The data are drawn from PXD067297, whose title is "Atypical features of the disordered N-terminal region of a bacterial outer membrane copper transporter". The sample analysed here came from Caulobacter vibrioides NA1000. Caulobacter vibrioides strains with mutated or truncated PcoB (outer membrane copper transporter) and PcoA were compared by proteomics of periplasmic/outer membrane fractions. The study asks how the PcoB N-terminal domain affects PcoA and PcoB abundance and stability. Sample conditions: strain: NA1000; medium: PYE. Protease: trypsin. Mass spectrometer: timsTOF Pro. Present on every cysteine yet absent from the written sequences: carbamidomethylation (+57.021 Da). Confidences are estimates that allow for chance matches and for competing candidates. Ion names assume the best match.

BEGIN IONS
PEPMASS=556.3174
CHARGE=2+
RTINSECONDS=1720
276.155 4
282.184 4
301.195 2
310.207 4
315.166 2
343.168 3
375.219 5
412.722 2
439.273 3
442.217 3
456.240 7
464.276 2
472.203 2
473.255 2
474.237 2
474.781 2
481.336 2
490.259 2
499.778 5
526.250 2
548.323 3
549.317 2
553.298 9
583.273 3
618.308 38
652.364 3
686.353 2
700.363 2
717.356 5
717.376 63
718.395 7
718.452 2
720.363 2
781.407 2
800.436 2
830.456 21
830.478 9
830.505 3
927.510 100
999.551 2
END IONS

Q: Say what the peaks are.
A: y2 +EK (276.155), y3 +V (375.219), y6 +GAD (618.308), y7 +V (717.376), y8 +L (830.456), y9 +P (927.510), y10^2 +A (499.778), b3 +IAP (282.184), int PLVGAD (553.298)

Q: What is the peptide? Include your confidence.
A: IAPLVGADVEK
Reliability: 99%